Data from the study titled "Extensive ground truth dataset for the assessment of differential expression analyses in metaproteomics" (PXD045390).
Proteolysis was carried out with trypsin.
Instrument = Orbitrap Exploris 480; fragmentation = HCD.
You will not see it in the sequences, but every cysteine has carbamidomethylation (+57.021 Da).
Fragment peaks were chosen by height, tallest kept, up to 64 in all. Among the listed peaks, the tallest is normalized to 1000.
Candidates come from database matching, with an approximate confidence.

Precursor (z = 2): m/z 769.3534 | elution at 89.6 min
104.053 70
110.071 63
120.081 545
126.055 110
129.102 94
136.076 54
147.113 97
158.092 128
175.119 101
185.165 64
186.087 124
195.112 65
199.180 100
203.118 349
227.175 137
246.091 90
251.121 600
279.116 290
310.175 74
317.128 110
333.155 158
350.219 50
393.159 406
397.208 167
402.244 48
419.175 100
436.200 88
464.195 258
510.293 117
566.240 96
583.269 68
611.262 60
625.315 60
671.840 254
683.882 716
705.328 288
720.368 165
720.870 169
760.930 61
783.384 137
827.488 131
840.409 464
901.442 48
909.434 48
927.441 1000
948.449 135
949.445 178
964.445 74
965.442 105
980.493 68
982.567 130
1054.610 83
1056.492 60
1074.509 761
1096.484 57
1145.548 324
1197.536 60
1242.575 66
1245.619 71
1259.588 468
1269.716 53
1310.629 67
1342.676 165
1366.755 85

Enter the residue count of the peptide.
It has 14 residues.

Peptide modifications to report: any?
Negative.

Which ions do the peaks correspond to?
{"y1 +K": 147.113, "y2 +Y": 310.175, "y3 +S": 397.208, "y4 +L": 510.293, "y5 +D": 625.315, "y7 +GT": 783.384, "y8 +G": 840.409, "y9 +S": 927.441, "y10 +F": 1074.509, "y11 +A": 1145.548, "y12 +N": 1259.588, "b2 +FM": 279.116, "b3 +N": 393.159, "b4 +A": 464.195, "b5 +F": 611.262, "y1-H2O": 129.102, "y9-H2O": 909.434, "y10-H2O": 1056.492, "a2": 251.121, "a4": 436.200, "a5": 583.269, "NA-CO internal": 158.092, "NA internal": 186.087, "MN internal": 246.091, "MNA internal": 317.128, "NAF internal": 333.155, "imm(M)": 104.053, "imm(F)": 120.081, "imm(Y)": 136.076}

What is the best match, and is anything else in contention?
FMNAFSGGTDLSYK (secure)

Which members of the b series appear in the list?
b2, b3, b4 and b5.

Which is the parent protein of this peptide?
Polysaccharide polymerisation protein (pssK, Q1MD42, Rhizobium johnstonii), residues 300 to 313 (not unique: other genes encoding it, 11).

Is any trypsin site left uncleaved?
No missed sites.

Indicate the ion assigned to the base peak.
Peak m/z 927.441 -> y9: the last 9 residues (SGGTDLSYK), charge 1+.